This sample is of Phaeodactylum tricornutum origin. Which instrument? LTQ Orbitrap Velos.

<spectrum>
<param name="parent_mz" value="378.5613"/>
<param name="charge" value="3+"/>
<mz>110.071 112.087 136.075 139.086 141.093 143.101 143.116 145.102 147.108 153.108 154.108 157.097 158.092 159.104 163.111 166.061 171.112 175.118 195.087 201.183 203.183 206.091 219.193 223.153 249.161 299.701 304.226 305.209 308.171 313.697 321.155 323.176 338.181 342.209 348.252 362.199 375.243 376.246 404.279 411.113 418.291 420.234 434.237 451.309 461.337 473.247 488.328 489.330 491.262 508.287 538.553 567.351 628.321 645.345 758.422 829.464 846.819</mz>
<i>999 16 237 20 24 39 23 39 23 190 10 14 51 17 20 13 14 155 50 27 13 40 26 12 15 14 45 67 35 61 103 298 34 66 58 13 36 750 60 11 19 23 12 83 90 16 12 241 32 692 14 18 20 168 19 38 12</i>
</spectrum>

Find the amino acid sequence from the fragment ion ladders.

A precursor at m/z 378.5613 with charge 3+ means a neutral mass of 1132.662 Da.

y-ion series, C-terminus onward, starting at 19.018 (water plus a proton):
y1 175.118: +156.100 = R
y2 338.181: +163.063 = Y
y4 508.287: +170.106 = possibly A + V, or G + L/I
y5 645.345: +137.058 = H
y6 758.422: +113.077 = L/I
From the final y ion to the full peptide (MH+): 375.25 = A with the terminal +304.21

b series from the N-terminal end, starting value H+ (1.007):
b1 376.246: +375.239 = A with the terminal +304.21
b2 489.330: +113.084 = L/I

So far the sequence reads [+304.2054]-ALH(170.106 Da)YR, with masses in place of the unread parts. L stands for leucine or isoleucine, which have the same mass.

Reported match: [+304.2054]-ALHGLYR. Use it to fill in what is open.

The gap of 170.106 is GL, calculated 170.106.
The peptide's calculated mass is 1132.666 Da.

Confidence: 99%
Peak assignments:
110.07: imm. H
112.09: imm. R-NH3
136.08: imm. Y
143.12: int GL-CO
158.09: y1-NH3
171.11: int GL
175.12: y1
195.09: int HG
305.21: cleaved tag
308.17: int LHG
313.70: b3++
321.16: y2-NH3
323.18: y5++
338.18: y2
342.21: b4++
348.25: a1
376.25: b1
434.24: y3-NH3
461.34: a2
489.33: b2
491.26: y4-NH3
508.29: y4
628.32: y5-NH3
645.35: y5
758.42: y6